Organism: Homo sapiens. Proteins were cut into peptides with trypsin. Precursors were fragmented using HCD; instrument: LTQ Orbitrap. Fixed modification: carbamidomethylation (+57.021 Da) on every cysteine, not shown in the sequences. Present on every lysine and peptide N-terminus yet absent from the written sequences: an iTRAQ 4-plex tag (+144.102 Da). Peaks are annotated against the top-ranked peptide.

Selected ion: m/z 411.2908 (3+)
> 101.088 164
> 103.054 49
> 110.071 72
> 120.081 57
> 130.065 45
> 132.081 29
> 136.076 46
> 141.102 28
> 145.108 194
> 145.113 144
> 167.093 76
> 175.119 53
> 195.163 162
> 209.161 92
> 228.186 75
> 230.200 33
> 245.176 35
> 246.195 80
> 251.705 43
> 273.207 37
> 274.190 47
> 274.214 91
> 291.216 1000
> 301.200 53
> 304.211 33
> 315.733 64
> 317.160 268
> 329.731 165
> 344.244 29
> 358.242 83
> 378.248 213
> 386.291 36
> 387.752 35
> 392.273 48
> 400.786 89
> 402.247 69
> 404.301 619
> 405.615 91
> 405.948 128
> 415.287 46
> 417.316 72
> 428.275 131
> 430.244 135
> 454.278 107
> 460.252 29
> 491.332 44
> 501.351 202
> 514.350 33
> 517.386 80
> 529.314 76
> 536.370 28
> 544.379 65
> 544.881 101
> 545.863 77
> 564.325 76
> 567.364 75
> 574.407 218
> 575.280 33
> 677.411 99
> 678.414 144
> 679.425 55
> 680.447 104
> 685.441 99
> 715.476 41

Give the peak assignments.
y1 291.216
y2 404.301
y3 517.386
y4 574.407
b1++ 209.161
b3++ 329.731
b4 715.476
b4++ 358.242
y1-H2O 273.207
y1-NH3 274.190
y2-H2O 386.291
y5-NH3 685.441
precursor-NH3+++ 405.615
precursor-NH3+++ isotope 405.948

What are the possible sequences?
KIQGLLK
Match confidence: very likely
Not ruled out: KLQGLLK, long shot